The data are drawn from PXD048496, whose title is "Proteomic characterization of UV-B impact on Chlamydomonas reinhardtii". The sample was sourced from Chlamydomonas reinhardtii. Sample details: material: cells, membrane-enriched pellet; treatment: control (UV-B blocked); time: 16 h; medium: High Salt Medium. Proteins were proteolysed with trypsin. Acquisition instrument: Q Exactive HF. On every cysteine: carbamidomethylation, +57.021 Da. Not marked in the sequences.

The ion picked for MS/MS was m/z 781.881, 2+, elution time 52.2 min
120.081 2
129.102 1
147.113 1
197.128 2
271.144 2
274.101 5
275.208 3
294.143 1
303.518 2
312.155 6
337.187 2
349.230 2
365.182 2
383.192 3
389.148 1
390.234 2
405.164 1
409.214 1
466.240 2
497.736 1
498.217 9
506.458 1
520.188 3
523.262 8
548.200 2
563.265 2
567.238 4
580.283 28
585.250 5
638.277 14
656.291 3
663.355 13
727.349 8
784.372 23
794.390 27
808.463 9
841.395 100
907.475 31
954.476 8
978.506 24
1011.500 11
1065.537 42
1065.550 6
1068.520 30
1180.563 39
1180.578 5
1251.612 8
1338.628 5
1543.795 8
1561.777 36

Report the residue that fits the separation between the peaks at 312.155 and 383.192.
The spacing of 71.037 matches alanine (A), whose residue mass is 71.037.

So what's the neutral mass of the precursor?
1561.747 Da, i.e. (m/z − 1.00728) × 2.

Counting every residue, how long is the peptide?
The peptide is 14 residues long.

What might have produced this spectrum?
(pyro)-QISADSALMCLDKK
ID confidence: 99%

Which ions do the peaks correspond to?
y1-H2O (129.102), y1 (147.113), a2 (197.128), int(SAD) (274.101), y2 (275.208), b3-H2O (294.143), b3 (312.155), b4-H2O (365.182), b4 (383.192), int(CLD) (389.148), y3 (390.234), int(LMC) (405.164), b5 (498.217), int(MCLD) (520.188), b6-H2O (567.238), b6 (585.250), b7-H2O (638.277), b7 (656.291), y5 (663.355), y6 (794.390), y7 (907.475), y8 (978.506), y9 (1065.537), y10 (1180.563), y11 (1251.612), y12 (1338.628)